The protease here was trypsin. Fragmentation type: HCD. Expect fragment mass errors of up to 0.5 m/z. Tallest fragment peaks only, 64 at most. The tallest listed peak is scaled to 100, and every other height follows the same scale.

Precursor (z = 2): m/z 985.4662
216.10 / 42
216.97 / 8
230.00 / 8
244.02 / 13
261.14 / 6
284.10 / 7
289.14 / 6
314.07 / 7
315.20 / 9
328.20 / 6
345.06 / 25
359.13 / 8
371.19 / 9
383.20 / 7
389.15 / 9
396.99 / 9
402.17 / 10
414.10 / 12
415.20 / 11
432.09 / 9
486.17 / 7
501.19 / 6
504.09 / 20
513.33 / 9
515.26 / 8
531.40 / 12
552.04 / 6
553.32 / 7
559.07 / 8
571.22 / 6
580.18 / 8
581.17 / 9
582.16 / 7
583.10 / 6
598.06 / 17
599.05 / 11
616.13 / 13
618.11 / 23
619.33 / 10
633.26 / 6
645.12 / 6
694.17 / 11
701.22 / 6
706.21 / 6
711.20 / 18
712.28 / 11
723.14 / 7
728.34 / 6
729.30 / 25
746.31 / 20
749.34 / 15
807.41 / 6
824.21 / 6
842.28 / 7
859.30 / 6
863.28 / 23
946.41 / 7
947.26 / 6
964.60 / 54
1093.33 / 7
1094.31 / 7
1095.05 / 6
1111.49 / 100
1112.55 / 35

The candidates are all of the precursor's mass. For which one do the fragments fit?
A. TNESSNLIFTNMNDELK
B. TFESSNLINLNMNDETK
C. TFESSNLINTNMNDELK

TNESSNLIFTNMNDELK (A). Looking at matched b and y ions, we get 13 for A, 2 for B and 7 for C.

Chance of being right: 99%
Marked peaks:
* 389.15 = y3
* 504.09 = y4
* 618.11 = y5
* 749.34 = y6
* 863.28 = y7
* 964.60 = y8
* 1111.49 = y9
* 216.10 = b2
* 345.06 = b3
* 432.09 = b4
* 633.26 = b6
* 746.31 = b7
* 859.30 = b8
* 371.19 = y3-H2O
* 486.17 = y4-H2O
* 946.41 = y8-H2O
* 328.20 = b3-NH3
* 414.10 = b4-H2O
* 501.19 = b5-H2O
* 616.13 = b6-NH3
* 728.34 = b7-H2O
* 729.30 = b7-NH3
* 842.28 = b8-NH3
* 1112.55 = y9 isotope